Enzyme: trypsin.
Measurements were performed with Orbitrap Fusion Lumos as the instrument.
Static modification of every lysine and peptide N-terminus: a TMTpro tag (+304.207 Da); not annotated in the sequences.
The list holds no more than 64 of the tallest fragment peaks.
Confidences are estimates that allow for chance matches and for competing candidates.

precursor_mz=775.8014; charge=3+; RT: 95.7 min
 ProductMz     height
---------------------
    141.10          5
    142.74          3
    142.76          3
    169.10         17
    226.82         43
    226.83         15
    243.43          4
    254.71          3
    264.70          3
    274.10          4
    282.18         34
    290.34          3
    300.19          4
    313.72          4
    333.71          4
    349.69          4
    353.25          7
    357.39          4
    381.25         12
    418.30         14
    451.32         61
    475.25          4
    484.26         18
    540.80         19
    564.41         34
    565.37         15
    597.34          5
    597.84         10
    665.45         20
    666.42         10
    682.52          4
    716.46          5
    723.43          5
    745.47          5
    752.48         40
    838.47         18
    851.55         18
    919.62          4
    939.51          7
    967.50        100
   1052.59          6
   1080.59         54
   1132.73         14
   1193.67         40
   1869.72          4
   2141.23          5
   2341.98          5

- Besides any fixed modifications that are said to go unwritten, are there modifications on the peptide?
  Negative.

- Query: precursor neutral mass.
  The calculation (m/z − 1.00728) × 3 returns 2324.382 Da.

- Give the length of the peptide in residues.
  The peptide has 16 residues.

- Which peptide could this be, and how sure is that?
  IFTGDEILPALVSTLK - secure

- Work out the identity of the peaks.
  b6 (967.50) | y1 (451.32) | b7 (1080.59) | b8 (1193.67) | y4 (752.48) | int LPA (282.18) | y2 (564.41) | y3 (665.45) | b5 (838.47) | y5 (851.55) | int PA (169.10) | b2 (565.37) | y8 (1132.73) | b1 (418.30) | int PALV (381.25) | b3 (666.42) | a6 (939.51) | a7 (1052.59) | int PA-CO (141.10) | b4 (723.43) | int TGD (274.10) | int LVS (300.19)

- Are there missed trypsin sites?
  It has none.

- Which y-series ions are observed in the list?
  y1, y2, y3, y4, y5 and y8.

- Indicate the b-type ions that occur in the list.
  b1, b2, b3, b4, b5, b6, b7 and b8.

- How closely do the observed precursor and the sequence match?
  The theoretical value, m/z 775.8024, yields a relative error of -1.2 ppm.